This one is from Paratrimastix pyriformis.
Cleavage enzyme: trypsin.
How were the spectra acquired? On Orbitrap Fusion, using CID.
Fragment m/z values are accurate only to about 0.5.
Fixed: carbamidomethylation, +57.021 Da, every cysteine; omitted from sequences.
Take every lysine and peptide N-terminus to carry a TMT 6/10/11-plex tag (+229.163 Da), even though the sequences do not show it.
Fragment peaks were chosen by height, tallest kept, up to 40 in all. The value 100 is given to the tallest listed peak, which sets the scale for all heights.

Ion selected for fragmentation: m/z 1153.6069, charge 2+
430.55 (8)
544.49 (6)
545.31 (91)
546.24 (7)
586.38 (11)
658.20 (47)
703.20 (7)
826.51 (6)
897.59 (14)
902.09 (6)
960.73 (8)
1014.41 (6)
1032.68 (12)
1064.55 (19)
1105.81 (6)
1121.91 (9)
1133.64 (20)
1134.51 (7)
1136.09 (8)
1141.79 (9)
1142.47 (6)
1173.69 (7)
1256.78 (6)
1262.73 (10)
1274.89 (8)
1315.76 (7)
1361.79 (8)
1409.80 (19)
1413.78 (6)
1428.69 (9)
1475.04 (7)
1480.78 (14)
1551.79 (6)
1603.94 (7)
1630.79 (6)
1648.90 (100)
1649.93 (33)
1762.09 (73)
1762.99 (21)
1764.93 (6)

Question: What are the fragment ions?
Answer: y9 1032.68, y10 1133.64, y11 1262.73, y12 1409.80, y13 1480.78, y14 1551.79, y15 1648.90, y16 1762.09, b2 430.55, b3 545.31, b6 826.51, b7 897.59, b9 1173.69, b10 1274.89, b11 1361.79, b12 1475.04, b13 1603.94, y15-H2O 1630.79, b10-H2O 1256.78, b3 13C 546.24, y10 13C 1134.51, y15 13C 1649.93, y16 13C 1762.99

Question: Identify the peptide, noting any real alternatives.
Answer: SIDLPAAFETSIEQTEVAR
How sure: high

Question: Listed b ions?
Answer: b2, b3, b6, b7, b9, b10, b11, b12 and b13.

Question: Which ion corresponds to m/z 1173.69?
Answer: What appears at m/z 1173.69 is b9, namely the first 9 residues (SIDLPAAFE), charge 1+.